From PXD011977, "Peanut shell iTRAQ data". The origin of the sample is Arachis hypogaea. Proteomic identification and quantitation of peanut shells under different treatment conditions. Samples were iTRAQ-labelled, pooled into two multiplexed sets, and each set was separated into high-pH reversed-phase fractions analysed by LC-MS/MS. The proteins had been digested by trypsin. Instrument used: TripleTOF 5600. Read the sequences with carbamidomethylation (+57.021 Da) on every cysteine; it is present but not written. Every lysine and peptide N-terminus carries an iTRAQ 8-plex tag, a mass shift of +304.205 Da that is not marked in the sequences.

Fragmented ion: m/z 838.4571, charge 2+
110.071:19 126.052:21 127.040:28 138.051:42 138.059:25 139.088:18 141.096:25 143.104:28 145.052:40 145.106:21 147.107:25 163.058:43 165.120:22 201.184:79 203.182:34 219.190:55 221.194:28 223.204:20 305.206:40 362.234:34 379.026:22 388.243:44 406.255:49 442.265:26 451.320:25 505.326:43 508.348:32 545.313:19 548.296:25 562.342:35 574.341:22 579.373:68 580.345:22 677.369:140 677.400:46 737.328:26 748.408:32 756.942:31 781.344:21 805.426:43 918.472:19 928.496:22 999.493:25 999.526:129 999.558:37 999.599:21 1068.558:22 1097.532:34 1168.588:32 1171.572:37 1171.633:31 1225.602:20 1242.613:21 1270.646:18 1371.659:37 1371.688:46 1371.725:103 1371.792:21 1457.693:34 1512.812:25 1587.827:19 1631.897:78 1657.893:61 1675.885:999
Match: TVGN[Deamidated]AGYEAGK
Confidence in the match: 99%
Modified residues: deamidation on N4 | Chemical formula: C59[13C]14H118N18[15N]2O24 | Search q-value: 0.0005 | Taxon: Arachis hypogaea | Observed mass: 1674.900 Da | Order not fixed by the main ion series: Y7-E8
What each peak is: b1 (406.255) | y1 (451.320) | b2 (505.326) | b3 (562.342) | y3 (579.373) | b4 (677.369) | b5 (748.408) | b6 (805.426) | y6 (928.496) | y7 (999.526) | b8 (1097.532) | b9 (1168.588) | y9 (1171.572) | b10 (1225.602) | y10 (1270.646)